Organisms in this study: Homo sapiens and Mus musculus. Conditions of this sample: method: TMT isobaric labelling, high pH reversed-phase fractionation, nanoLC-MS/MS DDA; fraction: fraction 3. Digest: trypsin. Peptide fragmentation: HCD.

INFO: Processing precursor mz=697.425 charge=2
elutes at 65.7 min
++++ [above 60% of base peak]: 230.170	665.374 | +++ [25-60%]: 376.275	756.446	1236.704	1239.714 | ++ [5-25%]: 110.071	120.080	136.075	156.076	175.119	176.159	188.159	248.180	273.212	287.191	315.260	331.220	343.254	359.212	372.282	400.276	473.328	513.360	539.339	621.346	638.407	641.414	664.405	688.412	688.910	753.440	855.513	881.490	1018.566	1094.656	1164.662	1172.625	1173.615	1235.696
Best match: [TMT6plex]-GLLQDVYK[TMT6plex], probability 99%
Theoretical neutral mass: 1392.8382 Da
Protein match: Nesprin-2 (Syne2, Q6ZWQ0)
Position in protein: 4691-4698
Protein's organism: Mus musculus
Measured neutral mass: 1392.835 Da
Order taken from the database: none
Peak annotations: 136.075 is Imm-Y; 230.170 is intact tag; 287.191 is b(1); 372.282 is a(2); 376.275 is y(1); 400.276 is b(2); 513.360 is b(3); 539.339 is y(2); 638.407 is y(3); 641.414 is b(4); 688.910 is precursor-NH3^2; 753.440 is y(4); 756.446 is b(5); 855.513 is b(6); 881.490 is y(5)